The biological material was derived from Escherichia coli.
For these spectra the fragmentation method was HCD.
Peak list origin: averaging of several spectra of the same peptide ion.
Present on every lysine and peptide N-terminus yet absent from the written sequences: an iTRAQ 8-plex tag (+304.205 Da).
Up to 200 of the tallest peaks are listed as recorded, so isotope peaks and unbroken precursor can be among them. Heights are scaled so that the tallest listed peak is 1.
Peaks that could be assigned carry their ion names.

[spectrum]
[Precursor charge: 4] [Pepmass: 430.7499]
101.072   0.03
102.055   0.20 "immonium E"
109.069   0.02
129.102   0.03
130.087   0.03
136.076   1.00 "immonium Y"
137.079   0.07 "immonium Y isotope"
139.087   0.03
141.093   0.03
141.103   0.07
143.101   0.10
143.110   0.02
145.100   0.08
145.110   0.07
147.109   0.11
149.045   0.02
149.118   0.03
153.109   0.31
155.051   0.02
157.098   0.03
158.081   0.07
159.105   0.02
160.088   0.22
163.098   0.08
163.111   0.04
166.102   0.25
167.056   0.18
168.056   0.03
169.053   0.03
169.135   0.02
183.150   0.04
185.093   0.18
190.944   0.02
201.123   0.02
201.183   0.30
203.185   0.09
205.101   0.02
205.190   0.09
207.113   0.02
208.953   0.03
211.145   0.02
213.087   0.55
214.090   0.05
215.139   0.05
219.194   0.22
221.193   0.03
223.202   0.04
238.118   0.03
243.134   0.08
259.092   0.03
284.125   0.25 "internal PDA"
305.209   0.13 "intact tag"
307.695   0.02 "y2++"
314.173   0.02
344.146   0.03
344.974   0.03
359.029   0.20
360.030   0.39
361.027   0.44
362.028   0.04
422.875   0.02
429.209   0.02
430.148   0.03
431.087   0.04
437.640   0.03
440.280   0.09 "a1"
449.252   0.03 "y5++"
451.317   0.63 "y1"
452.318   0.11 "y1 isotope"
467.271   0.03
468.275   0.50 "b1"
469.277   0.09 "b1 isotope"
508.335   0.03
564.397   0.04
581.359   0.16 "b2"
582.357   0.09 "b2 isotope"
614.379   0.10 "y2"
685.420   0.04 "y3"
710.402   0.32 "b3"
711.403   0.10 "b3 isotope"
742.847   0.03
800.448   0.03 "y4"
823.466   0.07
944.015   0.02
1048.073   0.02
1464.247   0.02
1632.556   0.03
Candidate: YIELPDAYK - 99%
Modified residues: only the fixed ones
Molecular formula: C67[13C]14H126N16[15N]2O22
Monoisotopic mass: 1718.9704 Da
Share of listed intensity explained: 42%
Source protein: CTP synthase (pyrG, P0A7E5)
Residues the ladder does not order: none